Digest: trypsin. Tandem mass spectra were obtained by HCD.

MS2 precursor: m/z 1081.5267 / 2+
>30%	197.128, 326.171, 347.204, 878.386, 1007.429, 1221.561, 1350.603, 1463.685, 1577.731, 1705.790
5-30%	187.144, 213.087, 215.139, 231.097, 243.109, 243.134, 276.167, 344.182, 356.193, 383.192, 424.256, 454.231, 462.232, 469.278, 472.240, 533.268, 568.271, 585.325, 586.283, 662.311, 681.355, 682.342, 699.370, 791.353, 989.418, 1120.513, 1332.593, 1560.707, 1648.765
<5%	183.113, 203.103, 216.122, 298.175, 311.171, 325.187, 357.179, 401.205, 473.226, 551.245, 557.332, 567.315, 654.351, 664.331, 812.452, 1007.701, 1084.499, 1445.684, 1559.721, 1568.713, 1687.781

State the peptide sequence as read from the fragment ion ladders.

Given a precursor m/z of 1081.5267 and a charge of 2+, the neutral mass equals 2161.039 Da.

Here is the y series, read from the C-terminus and starting from water plus a proton (19.018):
y2 276.167: +257.149 = maybe E + K, or R + T; order not shown
y3 347.204: +71.037 = A
y4 462.232: +115.028 = D
y5 533.268: +71.036 = A
y6 662.311: +129.043 = E
y7 791.353: +129.042 = E
y8 878.386: +87.033 = S
y9 1007.429: +129.043 = E
y10 1120.513: +113.084 = L/I
y11 1221.561: +101.048 = T
y12 1350.603: +129.042 = E
y13 1463.685: +113.082 = L/I
y14 1577.731: +114.046 = N
y15 1648.765: +71.034 = A
y16 1705.790: +57.025 = G
Last y ion to MH+: 456.26 = unidentified residues

b ions read from the N-terminal end; the starting point is a proton (1.007):
b2 215.139: +214.132 = maybe L/I + T; order not shown
b3 344.182: +129.043 = E
b ion 585.325: +241.143 = maybe L/I + Q; order not shown
b ion 699.370: +114.045 = N
b ion 812.452: +113.082 = L/I

b 344.182 plus y 1705.790 differs from the neutral mass plus two protons by 113.08 = L/I

Reading, N- to C-terminus: {214.132}ELGANLETLESEEADA{257.149} (unresolved stretches are given as masses). Any L could be I.

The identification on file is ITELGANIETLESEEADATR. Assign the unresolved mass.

214.132 = IT (calculated 214.132)
257.149 = TR (calculated 257.149)
Total: 2161.039 Da calculated, 2161.039 Da from the precursor.

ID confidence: confident
Fragment assignments:
1350.603  y12
1221.561  y11
347.204  y3
878.386  y8
1705.790  y16
1463.685  y13
1577.731  y14
1007.429  y9
326.171  b3-H2O
197.128  b2-H2O
1120.513  y10
533.268  y5
344.182  b3
1648.765  y15
662.311  y6
1332.593  y12-H2O
231.097  int(TE)
215.139  b2
356.193  int(LGAN)
989.418  y9-H2O
462.232  y4
682.342  b7-NH3
1560.707  y14-NH3
791.353  y7
699.370  b7
243.109  int(GAN)
243.134  int(EL)
681.355  b7-H2O
187.144  a2
213.087  int(TE-H2O)
276.167  y2
585.325  b6
1445.684  y13-H2O
1559.721  y14-H2O
1687.781  y16-H2O
567.315  b6-H2O
357.179  int(NIE)
401.205  int(TELG)
812.452  b8
557.332  a6
473.226  int(ETLE)
203.103  int(TE-CO)